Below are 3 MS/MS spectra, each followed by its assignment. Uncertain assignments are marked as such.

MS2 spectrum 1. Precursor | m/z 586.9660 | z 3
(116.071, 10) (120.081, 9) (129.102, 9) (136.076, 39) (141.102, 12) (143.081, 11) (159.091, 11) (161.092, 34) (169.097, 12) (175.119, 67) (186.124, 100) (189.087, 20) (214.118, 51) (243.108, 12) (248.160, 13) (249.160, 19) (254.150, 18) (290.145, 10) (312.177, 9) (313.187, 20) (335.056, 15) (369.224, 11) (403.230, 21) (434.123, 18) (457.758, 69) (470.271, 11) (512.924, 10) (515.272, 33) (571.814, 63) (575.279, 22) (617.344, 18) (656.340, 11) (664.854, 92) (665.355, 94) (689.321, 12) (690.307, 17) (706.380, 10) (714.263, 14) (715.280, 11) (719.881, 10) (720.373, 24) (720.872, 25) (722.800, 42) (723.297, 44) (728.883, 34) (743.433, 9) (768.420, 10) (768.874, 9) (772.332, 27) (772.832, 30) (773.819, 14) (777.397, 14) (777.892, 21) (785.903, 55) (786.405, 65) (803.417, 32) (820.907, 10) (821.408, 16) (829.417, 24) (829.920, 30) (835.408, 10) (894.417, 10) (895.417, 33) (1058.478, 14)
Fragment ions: {"665.355": "y9²⁺ 13C", "664.854": "y9²⁺", "457.758": "y6²⁺", "175.119": "y1", "786.405": "y11²⁺ 13C", "571.814": "y8²⁺", "785.903": "y11²⁺", "161.092": "a2", "728.883": "y10²⁺", "515.272": "y7²⁺", "829.920": "y12²⁺ 13C", "720.872": "y10-NH3²⁺ 13C", "720.373": "y10-NH3²⁺", "829.417": "y12²⁺", "777.892": "y11-NH3²⁺ 13C", "189.087": "b2", "821.408": "y12-NH3²⁺ 13C", "777.397": "y11-NH3²⁺", "159.091": "imm(W)", "656.340": "y9-NH3²⁺", "719.881": "y10-H2O²⁺", "820.907": "y12-NH3²⁺", "120.081": "imm(F)", "312.177": "y2"}
Assignment: TSNQWLDFWLRHR
Match confidence: 99%
Molecular formula: C81H115N25O20 | Calculated mass: 1757.8750 Da | Taxon: Homo sapiens | Neutral mass: 1757.876 Da

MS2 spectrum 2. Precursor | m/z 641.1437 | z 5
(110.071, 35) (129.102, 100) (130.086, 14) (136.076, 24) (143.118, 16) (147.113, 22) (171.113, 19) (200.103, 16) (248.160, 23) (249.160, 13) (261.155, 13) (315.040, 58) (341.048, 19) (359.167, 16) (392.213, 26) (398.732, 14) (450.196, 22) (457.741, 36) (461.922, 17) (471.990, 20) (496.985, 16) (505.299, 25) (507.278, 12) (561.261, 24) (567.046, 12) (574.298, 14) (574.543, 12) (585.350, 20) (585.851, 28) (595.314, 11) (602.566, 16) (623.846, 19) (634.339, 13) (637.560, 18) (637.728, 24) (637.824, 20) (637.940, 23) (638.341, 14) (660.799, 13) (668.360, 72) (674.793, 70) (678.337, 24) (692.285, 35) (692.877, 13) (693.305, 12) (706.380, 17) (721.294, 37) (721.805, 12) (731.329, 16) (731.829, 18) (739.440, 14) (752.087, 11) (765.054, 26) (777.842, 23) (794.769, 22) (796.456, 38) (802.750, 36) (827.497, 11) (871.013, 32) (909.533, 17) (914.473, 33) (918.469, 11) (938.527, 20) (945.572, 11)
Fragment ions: {"129.102": "y1-H2O", "668.360": "y6", "674.793": "b11²⁺", "796.456": "y7", "802.750": "b20³⁺", "110.071": "imm(H)", "871.013": "y15²⁺", "585.851": "y10²⁺ 13C", "765.054": "b19³⁺", "392.213": "y4", "505.299": "y5", "136.076": "imm(Y)", "678.337": "b17³⁺", "561.261": "b5", "450.196": "b11³⁺", "147.113": "y1", "794.769": "y20³⁺", "585.350": "y10²⁺", "731.829": "b12²⁺ 13C", "909.533": "y8", "731.329": "b12²⁺", "359.167": "b3", "130.086": "y1-NH3", "398.732": "y7²⁺", "827.497": "y14²⁺"}
Assignment: SRDTTMKEMMHISKLKDFLIKYISSAK
Match confidence: 99%
Molecular formula: C141H237N37O41S3 | Calculated mass: 3200.6760 Da | Taxon: Homo sapiens | Neutral mass: 3200.682 Da

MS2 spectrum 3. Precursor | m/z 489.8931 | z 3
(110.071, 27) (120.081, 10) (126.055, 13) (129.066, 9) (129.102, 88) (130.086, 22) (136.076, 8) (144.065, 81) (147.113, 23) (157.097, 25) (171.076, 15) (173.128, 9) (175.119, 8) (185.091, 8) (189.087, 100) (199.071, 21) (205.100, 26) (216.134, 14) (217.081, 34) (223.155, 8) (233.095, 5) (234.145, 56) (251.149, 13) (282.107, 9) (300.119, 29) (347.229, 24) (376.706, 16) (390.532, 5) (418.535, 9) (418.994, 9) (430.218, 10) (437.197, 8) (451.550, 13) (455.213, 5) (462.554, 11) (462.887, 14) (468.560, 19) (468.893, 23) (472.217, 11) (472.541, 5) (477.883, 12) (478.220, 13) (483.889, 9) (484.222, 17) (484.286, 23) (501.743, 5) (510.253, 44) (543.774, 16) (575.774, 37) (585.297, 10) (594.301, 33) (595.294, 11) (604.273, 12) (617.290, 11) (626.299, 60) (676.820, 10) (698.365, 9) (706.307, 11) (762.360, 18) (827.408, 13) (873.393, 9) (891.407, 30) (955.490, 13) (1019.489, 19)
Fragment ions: {"189.087": "a2", "129.102": "y1-H2O", "626.299": "y10²⁺", "234.145": "y2", "510.253": "y8²⁺", "575.774": "y9²⁺", "217.081": "b2", "594.301": "y10-CH4SO²⁺", "891.407": "y7", "300.119": "b3-H2O", "110.071": "imm(H)", "205.100": "int(TM-CO)", "347.229": "y3", "147.113": "y1", "484.286": "y4", "468.893": "precursor-CH4SO³⁺ 13C", "130.086": "y1-NH3", "199.071": "b2-H2O", "468.560": "precursor-CH4SO³⁺", "1019.489": "y8", "762.360": "y6", "484.222": "precursor-NH3³⁺", "543.774": "y9-CH4SO²⁺", "216.134": "y2-H2O", "251.149": "int(HI)", "451.550": "y11³⁺", "827.408": "y7-CH4SO", "706.307": "b6", "617.290": "y10-H2O²⁺", "676.820": "y11²⁺", "873.393": "y7-H2O", "483.889": "precursor-H2O³⁺", "698.365": "y6-CH4SO", "223.155": "int(HI-CO)", "437.197": "y7-H2O²⁺", "233.095": "int(TM)", "501.743": "y8-NH3²⁺"}
Assignment: DTTMKEMM[Oxidation]HISK
Match confidence: 65%
Next best: DTTMKEM[Oxidation]MHISK 35%
These differ only in where the modification sits.
Taxon: Homo sapiens | Neutral mass: 1466.657 Da

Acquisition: Taxon: Homo sapiens. The enzyme used for digestion was trypsin. The spectra were recorded with HCD fragmentation.